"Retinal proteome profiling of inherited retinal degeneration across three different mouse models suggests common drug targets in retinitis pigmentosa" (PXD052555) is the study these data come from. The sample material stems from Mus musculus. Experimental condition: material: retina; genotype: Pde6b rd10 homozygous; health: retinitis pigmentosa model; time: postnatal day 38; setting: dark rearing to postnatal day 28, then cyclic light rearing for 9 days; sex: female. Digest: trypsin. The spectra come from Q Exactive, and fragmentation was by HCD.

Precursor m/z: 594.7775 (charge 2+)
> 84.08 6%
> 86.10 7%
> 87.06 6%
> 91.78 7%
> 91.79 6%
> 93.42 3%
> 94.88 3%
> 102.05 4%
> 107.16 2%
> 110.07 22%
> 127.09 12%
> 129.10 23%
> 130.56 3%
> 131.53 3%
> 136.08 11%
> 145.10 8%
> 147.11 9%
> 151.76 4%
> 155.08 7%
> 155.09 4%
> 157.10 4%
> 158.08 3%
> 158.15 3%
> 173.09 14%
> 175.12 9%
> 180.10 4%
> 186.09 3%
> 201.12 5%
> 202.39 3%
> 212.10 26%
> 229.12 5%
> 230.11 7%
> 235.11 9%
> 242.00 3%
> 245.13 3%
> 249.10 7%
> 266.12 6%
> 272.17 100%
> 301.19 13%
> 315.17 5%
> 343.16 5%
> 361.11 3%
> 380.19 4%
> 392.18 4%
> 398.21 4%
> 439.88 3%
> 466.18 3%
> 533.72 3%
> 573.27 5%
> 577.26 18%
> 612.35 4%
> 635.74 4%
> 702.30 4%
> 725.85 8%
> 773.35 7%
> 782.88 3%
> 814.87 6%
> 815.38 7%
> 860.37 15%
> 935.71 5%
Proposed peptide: ATGVSAEDADPR
Match confidence: high, 99%
Modifications: none | Chemical formula: C47H77N15O21 | Calculated monoisotopic mass: 1187.5418 Da | Error: -1.2 ppm | Matched intensity: 49% | Bonds covered: 8 of 11 | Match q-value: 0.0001 | Organism: Mus musculus | Order not shown by the fragments: A1-T2, D8-D10
Ions assigned: 175.12 (y1+); 272.17 (y2+); 573.27 (y5+); 702.30 (y6+); 773.35 (y7+); 860.37 (y8+); 173.09 (b2+); 230.11 (b3+); 155.08 (b2-H2O+); 212.10 (b3-H2O+); 398.21 (b5-H2O+); 145.10 (a2+); 129.10 (internal GV-CO); 157.10 (internal GV); 315.17 (internal GVSA); 102.05 (imm E)